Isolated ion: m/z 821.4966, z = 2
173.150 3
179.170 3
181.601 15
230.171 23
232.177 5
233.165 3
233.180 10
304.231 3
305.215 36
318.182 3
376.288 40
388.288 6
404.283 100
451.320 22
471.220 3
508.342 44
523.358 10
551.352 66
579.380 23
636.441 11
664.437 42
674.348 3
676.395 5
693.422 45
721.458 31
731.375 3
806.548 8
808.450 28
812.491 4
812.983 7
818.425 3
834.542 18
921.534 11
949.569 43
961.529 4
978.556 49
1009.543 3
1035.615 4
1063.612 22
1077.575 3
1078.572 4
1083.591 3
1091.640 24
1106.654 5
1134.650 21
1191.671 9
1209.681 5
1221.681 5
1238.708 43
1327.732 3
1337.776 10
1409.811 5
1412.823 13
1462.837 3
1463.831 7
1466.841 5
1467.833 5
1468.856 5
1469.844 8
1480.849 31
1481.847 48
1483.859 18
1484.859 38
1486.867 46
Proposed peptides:
#1 (+304.21)-VFLGLDNAGK(+304.21) (99%)
Molecular formula: C63[13C]14H126N14[15N]4O20 | Calculated mass: 1640.9747 Da | Precursor mass error: +2.4 ppm | Matched intensity: 69% | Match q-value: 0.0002 | Precursor neutral mass: 1640.979 Da
Peak annotations:
404.283 b1+
551.352 b2+
978.556 y7+
693.422 y4+
508.342 y2+
949.569 b6+
1238.708 y9+
664.437 b3+
376.288 a1+
305.215 whole tag
721.458 b4+
808.450 y5+
1091.640 y8+
579.380 y3+
1063.612 b7+
451.320 y1+
1134.650 b8+
834.542 b5+
636.441 a3+
921.534 y6+
523.358 a2+
1191.671 b9+
806.548 a5+
812.983 precursor-NH3++
1221.681 y9-NH3+
676.395 y4-NH3+
1106.654 a8+
812.491 precursor-H2O++
961.529 y7-NH3+
1035.615 a7+
318.182 int FLG

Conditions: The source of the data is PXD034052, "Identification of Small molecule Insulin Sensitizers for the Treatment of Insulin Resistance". Sampled organism(s): Mus musculus. The sample: multiplex: pooled TMTpro-16plex channels of mixed experimental conditions. Proteins were digested with trypsin. Fragmentation by HCD; spectra measured on Orbitrap Eclipse.